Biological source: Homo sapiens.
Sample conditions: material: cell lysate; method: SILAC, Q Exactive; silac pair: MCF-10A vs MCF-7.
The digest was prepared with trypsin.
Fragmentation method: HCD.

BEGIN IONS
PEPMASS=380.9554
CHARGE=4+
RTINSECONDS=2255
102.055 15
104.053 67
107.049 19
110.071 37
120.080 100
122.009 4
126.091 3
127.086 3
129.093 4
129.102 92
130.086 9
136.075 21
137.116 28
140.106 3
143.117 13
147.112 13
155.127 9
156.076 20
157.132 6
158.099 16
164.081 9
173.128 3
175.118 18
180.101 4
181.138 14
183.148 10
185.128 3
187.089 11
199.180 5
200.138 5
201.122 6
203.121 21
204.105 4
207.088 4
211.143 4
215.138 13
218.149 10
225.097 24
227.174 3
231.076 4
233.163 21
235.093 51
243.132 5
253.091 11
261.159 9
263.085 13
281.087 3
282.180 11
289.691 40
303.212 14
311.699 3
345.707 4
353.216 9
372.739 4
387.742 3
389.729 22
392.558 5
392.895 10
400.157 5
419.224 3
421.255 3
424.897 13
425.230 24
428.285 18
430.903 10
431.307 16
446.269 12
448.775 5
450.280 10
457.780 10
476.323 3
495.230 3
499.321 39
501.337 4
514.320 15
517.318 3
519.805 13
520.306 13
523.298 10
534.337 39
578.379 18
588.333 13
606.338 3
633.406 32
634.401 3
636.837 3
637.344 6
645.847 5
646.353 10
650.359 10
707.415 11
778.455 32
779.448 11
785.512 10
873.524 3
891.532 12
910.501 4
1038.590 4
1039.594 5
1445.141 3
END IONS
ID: MVN[Deamidated]HFIAEFKRK (99%)
Chemical formula: C70H109N19O17S
Theoretical neutral mass: 1519.7970 Da
Precursor error: -2.9 ppm
Bonds covered: 10 of 11
From protein: Heat shock cognate 71 kDa protein (HSPA8, P11142)
Organism: Homo sapiens
Neutral mass: 1519.792 Da
Order not fixed by the main ion series: M1-V2
Marked peaks: 102.055 Imm-E, 104.053 Imm-M, 110.071 Imm-H, 120.080 Imm-F, 129.102 y1-H2O, 130.086 y1-NH3, 147.112 y1, 203.121 a2, 289.691 y4++, 303.212 y2, 389.729 y6++, 392.558 y9+++, 400.157 internal N[Deamidated]HF, 430.903 y10+++, 431.307 y3, 446.269 y7++, 519.805 y8++, 520.306 y8++ 13C, 578.379 y4, 588.333 y9++, 636.837 y10-H2O++, 645.847 y10++, 707.415 y5, 778.455 y6, 873.524 y7-H2O, 891.532 y7, 1038.590 y8, 1039.594 y8 13C